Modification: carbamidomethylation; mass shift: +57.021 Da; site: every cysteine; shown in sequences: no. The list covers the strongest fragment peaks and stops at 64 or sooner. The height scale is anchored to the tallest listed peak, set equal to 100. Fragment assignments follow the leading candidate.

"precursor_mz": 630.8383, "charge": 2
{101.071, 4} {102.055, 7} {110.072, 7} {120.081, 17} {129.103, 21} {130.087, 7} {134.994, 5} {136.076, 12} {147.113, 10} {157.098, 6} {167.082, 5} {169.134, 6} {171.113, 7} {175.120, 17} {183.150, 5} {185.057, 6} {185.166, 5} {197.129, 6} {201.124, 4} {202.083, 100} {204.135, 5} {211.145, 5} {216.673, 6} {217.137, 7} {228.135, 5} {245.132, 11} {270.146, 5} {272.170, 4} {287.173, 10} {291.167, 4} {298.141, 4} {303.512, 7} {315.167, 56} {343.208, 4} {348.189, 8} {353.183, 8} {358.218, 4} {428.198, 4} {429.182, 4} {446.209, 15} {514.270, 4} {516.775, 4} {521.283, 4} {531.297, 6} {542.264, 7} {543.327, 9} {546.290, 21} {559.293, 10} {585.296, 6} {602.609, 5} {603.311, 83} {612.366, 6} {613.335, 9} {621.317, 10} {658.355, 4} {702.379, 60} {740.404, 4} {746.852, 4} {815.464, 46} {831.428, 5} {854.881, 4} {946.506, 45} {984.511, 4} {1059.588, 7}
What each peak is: 147.113: y1 +K | 204.135: y2 +G | 291.167: y3 +S | 348.189: y4 +G | 546.290: y6 +PT | 603.311: y7 +G | 702.379: y8 +V | 815.464: y9 +L | 946.506: y10 +M | 1059.588: y11 +I | 202.083: b2 +SN | 315.167: b3 +I | 446.209: b4 +M | 559.293: b5 +L | 658.355: b6 +V | 129.103: y1-H2O | 130.087: y1-NH3 | 585.296: y7-H2O | 185.057: b2-NH3 | 298.141: b3-NH3 | 428.198: b4-H2O | 429.182: b4-NH3 | 542.264: b5-NH3 | 287.173: a3 | 531.297: a5 | 157.098: internal-VG | 217.137: internal-IM-CO | 228.135: internal-NI | 245.132: internal-IM | 358.218: internal-IML
Putative IDs:
1) SNIMLVGPTGSGK	near certain, 99%
Modifications: none
Chemical formula: C53H93N15O18S
Theoretical neutral mass: 1259.6544 Da
Cleavages seen: 10 of 12
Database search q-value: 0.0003
Measured neutral mass: 1259.662 Da

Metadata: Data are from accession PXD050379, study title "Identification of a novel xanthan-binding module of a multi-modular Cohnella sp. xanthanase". Sample origin: Cohnella sp. The sample: strain: 56 VKM B-36720; genome: JAZDQE000000000; material: culture supernatant (secretome); extract: in-gel tryptic digest. Digestion: trypsin. Which instrument and fragmentation? Q Exactive HF and HCD.